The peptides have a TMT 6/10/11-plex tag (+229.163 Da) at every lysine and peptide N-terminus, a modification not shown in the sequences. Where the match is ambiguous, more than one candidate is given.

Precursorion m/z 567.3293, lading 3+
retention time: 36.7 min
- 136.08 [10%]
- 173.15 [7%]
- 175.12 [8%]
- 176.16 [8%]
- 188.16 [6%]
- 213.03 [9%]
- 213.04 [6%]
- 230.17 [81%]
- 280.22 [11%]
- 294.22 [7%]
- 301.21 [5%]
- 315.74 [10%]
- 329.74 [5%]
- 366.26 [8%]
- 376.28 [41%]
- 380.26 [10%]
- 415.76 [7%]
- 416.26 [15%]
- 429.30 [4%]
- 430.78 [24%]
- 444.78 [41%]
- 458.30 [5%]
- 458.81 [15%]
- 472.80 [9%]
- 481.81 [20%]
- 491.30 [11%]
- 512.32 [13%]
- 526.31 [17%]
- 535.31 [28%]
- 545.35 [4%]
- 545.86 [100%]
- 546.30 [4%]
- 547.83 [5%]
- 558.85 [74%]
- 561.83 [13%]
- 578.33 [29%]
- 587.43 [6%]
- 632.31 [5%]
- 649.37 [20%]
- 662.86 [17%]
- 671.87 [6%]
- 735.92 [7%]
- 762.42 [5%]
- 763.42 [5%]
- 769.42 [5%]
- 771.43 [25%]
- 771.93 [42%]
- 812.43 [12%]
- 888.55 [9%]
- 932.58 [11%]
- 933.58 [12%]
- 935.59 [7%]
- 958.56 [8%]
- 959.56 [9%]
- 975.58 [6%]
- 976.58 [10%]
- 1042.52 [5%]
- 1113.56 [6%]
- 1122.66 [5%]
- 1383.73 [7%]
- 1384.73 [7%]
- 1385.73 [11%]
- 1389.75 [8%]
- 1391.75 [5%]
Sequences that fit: {"KATEYASDK": "very high, 99%"}
Share of listed intensity explained: 36%
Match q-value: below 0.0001
Source protein: Nebulin (NEB, F6U1P4)
Species: Equus caballus
Neutral mass: 1698.966 Da
Peak identities:
- 136.08: immonium Y
- 230.17: whole tag
- 294.22: b1 2+
- 329.74: b2 2+
- 376.28: y1
- 380.26: b3 2+
- 444.78: b4 2+
- 491.30: y2
- 526.31: b5 2+
- 561.83: b6 2+
- 578.33: y3
- 587.43: b1
- 649.37: y4
- 662.86: b8 2+
- 812.43: y5
- 888.55: b4
- 1042.52: y7
- 1113.56: y8
- 1122.66: b6

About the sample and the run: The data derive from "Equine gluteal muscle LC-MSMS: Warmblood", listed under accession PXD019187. Species: Equus caballus. Sample conditions: strain: Warmblood; material: gluteus medius muscle; mixed groups: myofibrillar myopathy and control horses in one TMT10 set; extract: RIPA buffer protein extract, tryptic peptides. Proteolysis was carried out with trypsin. Spectrometer: Q Exactive HF.